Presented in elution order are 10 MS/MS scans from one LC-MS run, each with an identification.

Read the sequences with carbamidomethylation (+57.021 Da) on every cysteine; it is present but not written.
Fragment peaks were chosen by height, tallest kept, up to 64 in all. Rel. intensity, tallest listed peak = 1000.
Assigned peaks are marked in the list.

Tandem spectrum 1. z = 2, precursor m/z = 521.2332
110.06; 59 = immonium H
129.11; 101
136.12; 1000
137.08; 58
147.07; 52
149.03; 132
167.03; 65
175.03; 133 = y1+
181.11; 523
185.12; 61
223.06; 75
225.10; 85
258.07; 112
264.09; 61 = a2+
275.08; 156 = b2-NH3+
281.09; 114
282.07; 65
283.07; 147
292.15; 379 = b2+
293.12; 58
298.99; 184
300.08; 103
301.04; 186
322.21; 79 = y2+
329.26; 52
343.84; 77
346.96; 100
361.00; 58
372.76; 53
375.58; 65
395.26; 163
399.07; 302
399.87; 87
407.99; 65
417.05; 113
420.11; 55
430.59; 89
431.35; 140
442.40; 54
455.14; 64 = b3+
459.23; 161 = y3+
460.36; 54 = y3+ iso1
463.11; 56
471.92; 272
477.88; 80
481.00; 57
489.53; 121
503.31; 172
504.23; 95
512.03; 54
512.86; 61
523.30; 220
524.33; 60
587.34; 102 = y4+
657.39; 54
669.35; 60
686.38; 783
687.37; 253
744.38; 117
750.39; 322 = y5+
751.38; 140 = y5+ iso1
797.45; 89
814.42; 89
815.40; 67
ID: YQYQHM(ox)R [98%]

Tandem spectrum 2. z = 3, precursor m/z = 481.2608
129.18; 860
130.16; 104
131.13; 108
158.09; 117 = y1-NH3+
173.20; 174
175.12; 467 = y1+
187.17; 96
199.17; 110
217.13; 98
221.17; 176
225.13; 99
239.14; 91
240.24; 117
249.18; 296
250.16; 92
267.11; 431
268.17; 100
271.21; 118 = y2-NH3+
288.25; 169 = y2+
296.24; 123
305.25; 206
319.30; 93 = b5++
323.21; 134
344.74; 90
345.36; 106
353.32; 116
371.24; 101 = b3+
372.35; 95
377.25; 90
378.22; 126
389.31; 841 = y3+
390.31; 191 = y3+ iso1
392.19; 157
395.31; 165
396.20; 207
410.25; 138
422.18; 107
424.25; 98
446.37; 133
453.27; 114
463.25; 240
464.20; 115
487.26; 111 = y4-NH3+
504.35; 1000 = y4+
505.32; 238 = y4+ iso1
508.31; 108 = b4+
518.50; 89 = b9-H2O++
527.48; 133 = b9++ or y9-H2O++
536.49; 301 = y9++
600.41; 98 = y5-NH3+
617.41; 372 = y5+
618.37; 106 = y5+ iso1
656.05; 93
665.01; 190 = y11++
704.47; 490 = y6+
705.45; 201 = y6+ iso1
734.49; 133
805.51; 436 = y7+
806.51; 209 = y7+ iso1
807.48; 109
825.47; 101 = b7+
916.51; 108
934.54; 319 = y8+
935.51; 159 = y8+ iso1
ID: LKEHETSLDTLR [99%]

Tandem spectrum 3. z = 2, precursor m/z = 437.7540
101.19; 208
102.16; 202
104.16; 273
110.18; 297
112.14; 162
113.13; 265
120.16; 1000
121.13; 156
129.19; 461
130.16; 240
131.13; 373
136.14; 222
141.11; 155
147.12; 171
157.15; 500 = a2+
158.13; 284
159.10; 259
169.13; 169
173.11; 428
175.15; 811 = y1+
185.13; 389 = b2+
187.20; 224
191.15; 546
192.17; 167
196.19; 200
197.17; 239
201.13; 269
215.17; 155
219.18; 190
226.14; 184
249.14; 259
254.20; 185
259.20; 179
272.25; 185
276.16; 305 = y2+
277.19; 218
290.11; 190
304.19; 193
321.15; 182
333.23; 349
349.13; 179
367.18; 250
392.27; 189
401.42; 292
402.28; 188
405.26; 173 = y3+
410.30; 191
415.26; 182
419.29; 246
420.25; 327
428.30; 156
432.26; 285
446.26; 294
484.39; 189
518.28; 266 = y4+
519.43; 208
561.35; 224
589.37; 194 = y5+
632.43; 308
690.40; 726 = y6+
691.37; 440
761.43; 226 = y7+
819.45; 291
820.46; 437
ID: LATALETR [99%]

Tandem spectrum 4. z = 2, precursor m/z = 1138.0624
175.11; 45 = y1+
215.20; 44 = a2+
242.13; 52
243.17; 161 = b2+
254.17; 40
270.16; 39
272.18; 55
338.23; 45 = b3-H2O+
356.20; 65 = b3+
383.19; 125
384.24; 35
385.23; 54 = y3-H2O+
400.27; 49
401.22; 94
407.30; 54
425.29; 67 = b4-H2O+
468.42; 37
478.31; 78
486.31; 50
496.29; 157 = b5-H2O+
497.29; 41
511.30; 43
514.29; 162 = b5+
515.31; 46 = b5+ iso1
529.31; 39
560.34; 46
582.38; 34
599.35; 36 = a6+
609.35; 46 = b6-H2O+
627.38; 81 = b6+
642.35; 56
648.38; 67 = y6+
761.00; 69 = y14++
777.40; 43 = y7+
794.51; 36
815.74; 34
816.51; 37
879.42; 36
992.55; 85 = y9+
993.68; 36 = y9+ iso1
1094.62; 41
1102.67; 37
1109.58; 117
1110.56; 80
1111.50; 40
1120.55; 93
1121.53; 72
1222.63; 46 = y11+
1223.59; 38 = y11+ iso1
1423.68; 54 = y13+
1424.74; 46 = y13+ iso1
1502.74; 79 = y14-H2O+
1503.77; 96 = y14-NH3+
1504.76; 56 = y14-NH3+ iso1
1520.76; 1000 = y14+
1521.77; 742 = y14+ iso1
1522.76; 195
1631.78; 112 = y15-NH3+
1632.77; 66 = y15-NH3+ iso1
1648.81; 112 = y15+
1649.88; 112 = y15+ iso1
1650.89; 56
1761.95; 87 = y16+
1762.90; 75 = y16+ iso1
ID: ELISALQPSNTENTEGSTVER [99%]

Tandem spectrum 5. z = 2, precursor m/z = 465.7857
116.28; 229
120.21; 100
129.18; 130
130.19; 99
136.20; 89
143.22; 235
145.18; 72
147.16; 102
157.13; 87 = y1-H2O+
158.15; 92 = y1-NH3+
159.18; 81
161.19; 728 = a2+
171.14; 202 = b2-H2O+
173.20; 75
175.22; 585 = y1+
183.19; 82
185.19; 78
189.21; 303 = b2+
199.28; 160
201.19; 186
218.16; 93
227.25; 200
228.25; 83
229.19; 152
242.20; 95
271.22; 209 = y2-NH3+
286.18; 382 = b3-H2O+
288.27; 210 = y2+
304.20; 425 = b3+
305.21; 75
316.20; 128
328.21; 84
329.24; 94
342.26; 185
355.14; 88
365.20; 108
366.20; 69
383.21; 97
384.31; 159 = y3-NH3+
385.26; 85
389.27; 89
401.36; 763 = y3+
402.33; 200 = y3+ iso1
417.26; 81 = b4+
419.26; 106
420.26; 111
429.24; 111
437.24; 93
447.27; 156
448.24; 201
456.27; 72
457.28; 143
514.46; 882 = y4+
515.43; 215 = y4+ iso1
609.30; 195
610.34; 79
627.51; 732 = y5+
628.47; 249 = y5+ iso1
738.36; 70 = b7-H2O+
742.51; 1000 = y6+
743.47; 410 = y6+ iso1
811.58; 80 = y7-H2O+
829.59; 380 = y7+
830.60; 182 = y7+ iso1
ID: TSDLIILR [99%]

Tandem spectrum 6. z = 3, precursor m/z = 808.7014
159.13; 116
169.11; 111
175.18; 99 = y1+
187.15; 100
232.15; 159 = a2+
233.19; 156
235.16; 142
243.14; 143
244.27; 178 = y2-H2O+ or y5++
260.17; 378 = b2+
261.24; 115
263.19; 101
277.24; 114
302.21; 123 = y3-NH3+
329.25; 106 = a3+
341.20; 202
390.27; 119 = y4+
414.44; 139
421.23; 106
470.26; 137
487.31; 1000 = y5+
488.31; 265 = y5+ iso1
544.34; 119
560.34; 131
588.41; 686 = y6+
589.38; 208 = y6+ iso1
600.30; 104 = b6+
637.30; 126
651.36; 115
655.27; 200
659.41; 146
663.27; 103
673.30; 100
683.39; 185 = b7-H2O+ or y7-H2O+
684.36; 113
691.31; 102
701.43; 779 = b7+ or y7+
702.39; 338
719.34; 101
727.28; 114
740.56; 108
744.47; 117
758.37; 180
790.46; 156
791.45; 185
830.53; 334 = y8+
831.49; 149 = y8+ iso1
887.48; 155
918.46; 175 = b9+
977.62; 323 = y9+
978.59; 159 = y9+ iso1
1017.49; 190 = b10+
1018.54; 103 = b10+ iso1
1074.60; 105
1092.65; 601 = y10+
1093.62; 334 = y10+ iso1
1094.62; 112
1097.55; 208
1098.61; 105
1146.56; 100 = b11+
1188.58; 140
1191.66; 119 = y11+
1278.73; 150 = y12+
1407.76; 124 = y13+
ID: VCPAGDTCGVESVDFELTPAGSR [99%]

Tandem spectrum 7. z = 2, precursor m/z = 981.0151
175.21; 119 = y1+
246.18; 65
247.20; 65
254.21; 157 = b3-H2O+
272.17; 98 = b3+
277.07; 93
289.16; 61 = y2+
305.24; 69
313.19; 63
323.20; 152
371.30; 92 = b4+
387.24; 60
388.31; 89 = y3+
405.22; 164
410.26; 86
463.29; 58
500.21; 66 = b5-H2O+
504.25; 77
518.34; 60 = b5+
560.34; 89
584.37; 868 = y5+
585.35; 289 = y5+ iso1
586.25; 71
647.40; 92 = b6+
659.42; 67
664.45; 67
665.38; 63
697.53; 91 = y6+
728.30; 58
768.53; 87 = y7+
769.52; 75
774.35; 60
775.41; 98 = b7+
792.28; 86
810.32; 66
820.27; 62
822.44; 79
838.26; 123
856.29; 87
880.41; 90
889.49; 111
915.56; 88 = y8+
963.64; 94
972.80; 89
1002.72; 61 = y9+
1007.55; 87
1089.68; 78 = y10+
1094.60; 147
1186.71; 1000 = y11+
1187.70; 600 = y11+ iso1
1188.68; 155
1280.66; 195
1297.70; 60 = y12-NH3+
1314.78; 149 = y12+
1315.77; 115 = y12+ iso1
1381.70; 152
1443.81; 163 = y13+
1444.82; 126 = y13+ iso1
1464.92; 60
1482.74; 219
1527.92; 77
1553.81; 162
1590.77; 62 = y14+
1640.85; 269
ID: ASIVM(ox)EQPSSFAIPVVNR [99%]

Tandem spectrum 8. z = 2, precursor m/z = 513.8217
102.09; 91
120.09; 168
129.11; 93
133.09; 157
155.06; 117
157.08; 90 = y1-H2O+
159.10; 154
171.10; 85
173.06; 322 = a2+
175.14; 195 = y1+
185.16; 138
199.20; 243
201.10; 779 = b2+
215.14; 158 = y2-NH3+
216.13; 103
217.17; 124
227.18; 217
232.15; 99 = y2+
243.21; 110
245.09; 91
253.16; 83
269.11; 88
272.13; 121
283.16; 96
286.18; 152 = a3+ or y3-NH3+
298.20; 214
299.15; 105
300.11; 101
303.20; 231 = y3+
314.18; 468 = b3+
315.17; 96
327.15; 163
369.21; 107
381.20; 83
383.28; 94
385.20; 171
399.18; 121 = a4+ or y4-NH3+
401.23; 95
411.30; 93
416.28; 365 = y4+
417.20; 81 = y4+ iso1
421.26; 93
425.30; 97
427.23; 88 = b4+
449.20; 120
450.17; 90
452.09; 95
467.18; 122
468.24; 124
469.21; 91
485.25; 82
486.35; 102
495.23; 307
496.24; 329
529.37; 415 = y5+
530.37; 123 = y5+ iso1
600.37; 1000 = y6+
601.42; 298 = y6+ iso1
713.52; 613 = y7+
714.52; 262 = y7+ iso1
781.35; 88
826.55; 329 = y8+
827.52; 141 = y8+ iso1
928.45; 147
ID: AELLALLAGR [99%]

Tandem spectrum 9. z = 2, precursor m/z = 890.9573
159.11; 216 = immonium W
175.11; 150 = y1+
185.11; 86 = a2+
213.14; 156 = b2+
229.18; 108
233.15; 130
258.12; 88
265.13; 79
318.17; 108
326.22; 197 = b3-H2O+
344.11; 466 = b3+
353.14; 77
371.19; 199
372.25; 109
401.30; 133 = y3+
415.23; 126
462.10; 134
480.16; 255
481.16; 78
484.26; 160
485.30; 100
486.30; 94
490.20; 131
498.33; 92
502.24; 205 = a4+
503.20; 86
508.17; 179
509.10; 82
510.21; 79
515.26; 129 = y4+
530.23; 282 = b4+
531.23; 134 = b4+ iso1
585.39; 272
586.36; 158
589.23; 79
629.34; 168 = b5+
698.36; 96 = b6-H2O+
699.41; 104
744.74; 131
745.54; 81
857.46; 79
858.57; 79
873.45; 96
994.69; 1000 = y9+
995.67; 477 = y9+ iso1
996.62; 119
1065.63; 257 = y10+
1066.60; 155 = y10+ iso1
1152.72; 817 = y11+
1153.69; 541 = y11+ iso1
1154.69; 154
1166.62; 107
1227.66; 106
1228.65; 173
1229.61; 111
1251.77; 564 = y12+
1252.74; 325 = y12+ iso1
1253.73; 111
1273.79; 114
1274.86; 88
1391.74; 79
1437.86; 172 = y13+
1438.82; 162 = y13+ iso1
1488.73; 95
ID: DPMWVSAPGLLVNPER [99%]

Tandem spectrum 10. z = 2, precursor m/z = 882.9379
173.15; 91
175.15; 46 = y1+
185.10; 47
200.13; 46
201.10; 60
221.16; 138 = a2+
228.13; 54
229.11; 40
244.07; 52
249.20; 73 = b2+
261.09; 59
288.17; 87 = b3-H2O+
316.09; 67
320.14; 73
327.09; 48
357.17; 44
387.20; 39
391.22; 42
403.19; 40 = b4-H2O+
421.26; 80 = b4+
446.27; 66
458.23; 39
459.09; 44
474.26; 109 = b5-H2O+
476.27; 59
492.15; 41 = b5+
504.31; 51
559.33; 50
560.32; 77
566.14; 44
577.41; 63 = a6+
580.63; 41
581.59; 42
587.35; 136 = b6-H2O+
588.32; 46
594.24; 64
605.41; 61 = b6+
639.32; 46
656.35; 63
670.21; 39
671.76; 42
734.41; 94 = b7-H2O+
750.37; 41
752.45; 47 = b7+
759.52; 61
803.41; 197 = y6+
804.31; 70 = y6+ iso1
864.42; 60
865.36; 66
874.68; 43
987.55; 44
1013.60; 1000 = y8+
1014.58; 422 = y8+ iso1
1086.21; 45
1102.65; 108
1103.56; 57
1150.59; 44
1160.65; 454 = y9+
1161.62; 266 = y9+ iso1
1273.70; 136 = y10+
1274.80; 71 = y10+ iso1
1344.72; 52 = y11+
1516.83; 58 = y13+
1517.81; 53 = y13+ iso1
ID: TFGDALFPLPCEELR [98%]

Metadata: Sample species: Trypanosoma brucei. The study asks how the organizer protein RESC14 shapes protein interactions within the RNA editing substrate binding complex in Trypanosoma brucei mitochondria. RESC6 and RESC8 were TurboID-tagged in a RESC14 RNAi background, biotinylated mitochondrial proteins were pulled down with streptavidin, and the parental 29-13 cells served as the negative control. Biotin labelling (100 µM, 20 min), mitochondrial isolation, streptavidin bead pulldown, SDS-aided on-bead precipitation and trypsin digestion; nano-LC on a 65 cm CSH C18 column, Orbitrap Fusion Lumos, DDA with HCD and ion trap MS2. Experimental condition: strain: procyclic form 29-13; material: mitochondrial extract; extract: streptavidin pulldown of biotinylated proteins; genotype: RESC6-TurboID, RESC14 RNAi. Cleavage enzyme: trypsin. The instrument was Orbitrap Fusion Lumos, and the fragmentation method was HCD. MS2 resolution: low (0.5 m/z tolerance).